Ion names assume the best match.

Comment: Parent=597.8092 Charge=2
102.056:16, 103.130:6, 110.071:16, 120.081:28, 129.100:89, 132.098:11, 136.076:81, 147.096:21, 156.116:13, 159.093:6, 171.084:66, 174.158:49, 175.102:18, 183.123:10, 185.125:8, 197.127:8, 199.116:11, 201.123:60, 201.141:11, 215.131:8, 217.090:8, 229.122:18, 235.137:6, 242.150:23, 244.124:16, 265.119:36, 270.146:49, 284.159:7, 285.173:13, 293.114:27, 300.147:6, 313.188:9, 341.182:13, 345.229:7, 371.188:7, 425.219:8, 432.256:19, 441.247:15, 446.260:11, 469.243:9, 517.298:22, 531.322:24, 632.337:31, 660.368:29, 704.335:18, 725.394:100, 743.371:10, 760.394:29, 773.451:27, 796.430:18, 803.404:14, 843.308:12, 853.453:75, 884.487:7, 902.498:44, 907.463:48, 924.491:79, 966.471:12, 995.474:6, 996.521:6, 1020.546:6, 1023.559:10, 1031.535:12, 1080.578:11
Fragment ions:
  102.056 imm E
  120.081 imm F
  270.146 b3-H2O
  632.337 y5
  743.371 y6-NH3
  760.394 y6
  907.463 y7
  1020.546 y8
Best candidate: SSIFQSEIQR
How sure: probable
Modified residues: none | Calculated mass: 1193.6041 Da | Precursor error: -0.2 ppm | Matched intensity: 15% | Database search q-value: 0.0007

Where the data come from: Proteins were cut into peptides with trypsin.